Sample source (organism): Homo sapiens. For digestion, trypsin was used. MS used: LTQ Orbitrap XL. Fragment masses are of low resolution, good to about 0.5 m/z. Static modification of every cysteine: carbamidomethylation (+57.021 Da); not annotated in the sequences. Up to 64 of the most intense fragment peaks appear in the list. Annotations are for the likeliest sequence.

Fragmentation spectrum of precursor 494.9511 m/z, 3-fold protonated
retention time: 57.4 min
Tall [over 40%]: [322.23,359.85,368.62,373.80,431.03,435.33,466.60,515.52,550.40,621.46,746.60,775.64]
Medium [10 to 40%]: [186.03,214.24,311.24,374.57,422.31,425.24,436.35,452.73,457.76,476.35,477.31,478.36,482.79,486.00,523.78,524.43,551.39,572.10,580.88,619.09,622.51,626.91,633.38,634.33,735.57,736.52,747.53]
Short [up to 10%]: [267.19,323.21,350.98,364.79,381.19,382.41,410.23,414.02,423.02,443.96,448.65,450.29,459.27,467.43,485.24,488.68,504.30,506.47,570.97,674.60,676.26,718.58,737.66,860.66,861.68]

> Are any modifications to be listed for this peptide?
Yes: oxidation on M11.

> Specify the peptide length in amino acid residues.
Residue count: 12.

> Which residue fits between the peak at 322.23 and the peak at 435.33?
The gap equals 113.10 and corresponds to leucine or isoleucine (L/I), which has a residue mass of 113.08.

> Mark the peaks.
y6++	368.62
y3+	435.33
b7++	431.03
y2+	322.23
y6+	736.52
y7++	425.24
y3+ M+1	436.35
y6+ M+1	737.66
y4-H2O+	504.30
b7+	860.66
b4+	506.47

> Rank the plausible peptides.
1. TKYLQILTSLM[+15.9949]R (prob. 90%)

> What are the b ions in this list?
b4 and b7.